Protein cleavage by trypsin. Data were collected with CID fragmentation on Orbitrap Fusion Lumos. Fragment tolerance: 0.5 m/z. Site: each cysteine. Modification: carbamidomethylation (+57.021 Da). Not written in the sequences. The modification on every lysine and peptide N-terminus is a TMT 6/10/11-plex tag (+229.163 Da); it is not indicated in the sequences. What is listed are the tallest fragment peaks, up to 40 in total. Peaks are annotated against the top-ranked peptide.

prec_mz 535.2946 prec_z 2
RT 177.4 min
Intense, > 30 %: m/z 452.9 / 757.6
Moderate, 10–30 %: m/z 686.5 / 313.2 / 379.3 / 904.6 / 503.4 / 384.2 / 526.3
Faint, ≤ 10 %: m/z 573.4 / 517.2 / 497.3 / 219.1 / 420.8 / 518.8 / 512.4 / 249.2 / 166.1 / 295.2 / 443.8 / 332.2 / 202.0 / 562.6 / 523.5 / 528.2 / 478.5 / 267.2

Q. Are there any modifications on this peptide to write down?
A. Affirmative: oxidation on M6.

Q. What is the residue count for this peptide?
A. 7 residues long.

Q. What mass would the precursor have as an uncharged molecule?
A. Multiplying (m/z − 1.00728) by 2 gives a neutral mass of 1068.575 Da.

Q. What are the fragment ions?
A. 313.2 y2, 384.2 y3, 497.3 y4, 573.4 b3, 686.5 b4, 757.6 b5, 904.6 b6, 526.3 parent-H2O^2+

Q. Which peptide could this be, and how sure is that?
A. ETLLAM(ox)F
Conf.: 99%
Next best: none in contention

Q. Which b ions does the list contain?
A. b3, b4, b5 and b6.

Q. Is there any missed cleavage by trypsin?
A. No, none.

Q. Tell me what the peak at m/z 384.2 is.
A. The peak at m/z 384.2 is assigned to y3, which represents the last 3 residues (AMF), charge 1+.